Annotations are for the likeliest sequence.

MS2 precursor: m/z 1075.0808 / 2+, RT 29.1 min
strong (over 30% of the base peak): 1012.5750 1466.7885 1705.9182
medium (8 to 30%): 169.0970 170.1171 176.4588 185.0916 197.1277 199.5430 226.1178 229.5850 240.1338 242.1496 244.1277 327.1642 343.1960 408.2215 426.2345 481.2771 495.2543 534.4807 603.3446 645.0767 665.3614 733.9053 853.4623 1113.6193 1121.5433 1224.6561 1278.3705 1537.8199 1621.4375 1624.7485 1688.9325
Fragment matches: y14 1466.7885, y10 1012.5750, y17 1705.9182, b5-H2O 426.2345, y15 1537.8199, y17^2 853.4623, y11 1113.6193, y6 603.3446, internal PQ 226.1178, internal PAA 240.1338, b4 343.1960, y14^2 733.9053, b3 242.1496, b8-H2O 665.3614, y12-NH3 1224.6561, internal PAQLA 481.2771, internal QTP 327.1642, internal DK 244.1277, internal PA 169.0970
Proposed peptides:
1. AAVTTPAAPQQTPAQLAADKAK, good, 90%
Mods: none
Molecular formula: C93H157N27O31
Monoisotopic mass: 2148.1539 Da
Share of listed intensity explained: 73%
Bond coverage: 8 of 21
Source protein: SprD (sprD, A1E5U4)
Protein positions: 511-532
Organism: Flavobacterium johnsoniae
Precursor neutral mass: 2148.147 Da
Order taken from the database: A1-V3, P6-A7, P9-Q11, P13-L16, A17-K22

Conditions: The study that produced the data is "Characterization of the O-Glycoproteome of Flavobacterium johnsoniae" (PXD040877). The material is from Flavobacterium johnsoniae UW101. Enzyme: trypsin. MS/MS acquired on Orbitrap Fusion Lumos.